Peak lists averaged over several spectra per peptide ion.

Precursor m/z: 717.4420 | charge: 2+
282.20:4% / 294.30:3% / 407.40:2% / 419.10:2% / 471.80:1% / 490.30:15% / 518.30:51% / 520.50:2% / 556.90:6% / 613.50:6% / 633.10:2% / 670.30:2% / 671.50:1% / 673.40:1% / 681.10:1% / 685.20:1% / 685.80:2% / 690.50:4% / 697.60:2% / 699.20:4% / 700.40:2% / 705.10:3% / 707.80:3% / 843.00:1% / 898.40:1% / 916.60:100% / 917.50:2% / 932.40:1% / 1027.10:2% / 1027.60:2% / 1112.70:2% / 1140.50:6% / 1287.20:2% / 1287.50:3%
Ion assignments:
407.40	y3
490.30	a5
518.30	b5
556.90	y10^2
613.50	y11^2
916.60	y8
917.50	y8 M+1
1027.60	b10
1140.50	b11
Proposed peptide: Q[-17.0265]PLPVPVSLLIFK (prob. 0.99)
Molecular formula: C72H116N14O16; Matched intensity: 78%; Cleavages seen: 5 of 12; Protein match: Enoyl-[acyl-carrier-protein] reductase, mitochondrial (etr1, Q10488); Position in protein: 285-297; Taxon: Schizosaccharomyces pombe; Order not fixed by the main ion series: Q1-P2, P4-V5, P6-L10, F12-K13

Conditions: The sample under study is from Schizosaccharomyces pombe. The fragments were produced by CID. The fragment scans are low resolution (about ±0.5 m/z).